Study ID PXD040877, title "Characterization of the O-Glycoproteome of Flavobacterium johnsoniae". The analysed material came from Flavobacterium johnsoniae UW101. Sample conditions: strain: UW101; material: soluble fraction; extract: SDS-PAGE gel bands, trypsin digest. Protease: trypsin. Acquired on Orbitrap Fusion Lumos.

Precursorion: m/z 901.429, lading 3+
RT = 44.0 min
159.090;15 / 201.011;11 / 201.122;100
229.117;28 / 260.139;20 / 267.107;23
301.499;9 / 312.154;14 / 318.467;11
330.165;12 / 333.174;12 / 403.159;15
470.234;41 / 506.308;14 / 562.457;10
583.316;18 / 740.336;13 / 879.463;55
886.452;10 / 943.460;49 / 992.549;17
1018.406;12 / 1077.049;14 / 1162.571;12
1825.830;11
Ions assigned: immonium W 159.090, a2 201.122, b2 229.117, int HE 267.107, b3-18 312.154, b3 330.165, y3 333.174, int TWD 403.159, y4 470.234, y5 583.316, y9-64 879.463, y9 943.460, y10-64 992.549
Assignment: DITWDM[+15.9949]IHYDVQLIGGM[+15.9949]VLHEGK
Confidence: 0.90
PTMs: oxidation on M6 and oxidation on M17 | Molecular formula: C120H184N30O37S2 | Calculated monoisotopic mass: 2701.2880 Da | Explained intensity: 73% | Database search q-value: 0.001 | Protein match: Protein translocase subunit SecA (secA, A5F9W6) | Species: Flavobacterium johnsoniae | Stretches of unproven order: D1-I2, W4-I14, G15-V18, E21-K23